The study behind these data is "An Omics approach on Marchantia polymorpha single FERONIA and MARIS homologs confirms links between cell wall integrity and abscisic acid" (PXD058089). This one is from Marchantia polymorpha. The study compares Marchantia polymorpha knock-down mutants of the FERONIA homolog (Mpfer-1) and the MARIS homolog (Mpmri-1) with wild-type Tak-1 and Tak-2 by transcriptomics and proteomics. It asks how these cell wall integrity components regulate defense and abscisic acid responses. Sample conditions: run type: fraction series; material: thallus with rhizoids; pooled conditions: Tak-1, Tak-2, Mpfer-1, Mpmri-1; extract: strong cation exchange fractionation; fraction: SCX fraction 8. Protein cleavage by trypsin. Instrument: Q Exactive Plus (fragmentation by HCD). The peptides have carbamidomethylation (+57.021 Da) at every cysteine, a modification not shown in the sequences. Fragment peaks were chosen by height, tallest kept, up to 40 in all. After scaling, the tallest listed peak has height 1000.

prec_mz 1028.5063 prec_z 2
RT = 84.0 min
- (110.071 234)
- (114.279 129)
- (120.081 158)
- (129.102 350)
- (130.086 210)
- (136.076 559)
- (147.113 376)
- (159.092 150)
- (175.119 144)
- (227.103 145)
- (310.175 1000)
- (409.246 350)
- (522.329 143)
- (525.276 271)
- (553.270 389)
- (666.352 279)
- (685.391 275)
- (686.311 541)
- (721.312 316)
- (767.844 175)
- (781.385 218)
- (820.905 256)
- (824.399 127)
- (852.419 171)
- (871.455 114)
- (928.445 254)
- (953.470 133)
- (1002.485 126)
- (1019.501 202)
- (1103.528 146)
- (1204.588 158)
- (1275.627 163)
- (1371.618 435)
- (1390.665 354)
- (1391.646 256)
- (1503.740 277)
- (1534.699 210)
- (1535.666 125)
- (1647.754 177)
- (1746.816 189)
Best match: SLSAGHLDATTMADYLVYK (99%)
PTMs: none
Calculated monoisotopic mass: 2054.9983 Da
Mass error: -0.1 ppm
Matched intensity: 86%
Cleavages seen: 14 of 18
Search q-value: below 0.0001
Protein match: argininosuccinate lyase (AXG93_1923s1120, A0A176VFI1)
Residues: 423-441
Fragment assignments: 147.113 = y1 | 310.175 = y2 | 409.246 = y3 | 522.329 = y4 | 685.391 = y5 | 871.455 = y7 | 1002.485 = y8 | 1103.528 = y9 | 1204.588 = y10 | 1275.627 = y11 | 1390.665 = y12 | 1503.740 = y13 | 820.905 = y14²⁺ | 928.445 = y17²⁺ | 553.270 = b6 | 666.352 = b7 | 781.385 = b8 | 852.419 = b9 | 953.470 = b10 | 1371.618 = b14 | 686.311 = b14²⁺ | 1534.699 = b15 | 767.844 = b15²⁺ | 1647.754 = b16 | 824.399 = b16²⁺ | 1746.816 = b17 | 129.102 = y1-H2O | 130.086 = y1-NH3 | 525.276 = a6 | 1019.501 = prec-H2O²⁺ | 110.071 = H immonium | 136.076 = Y immonium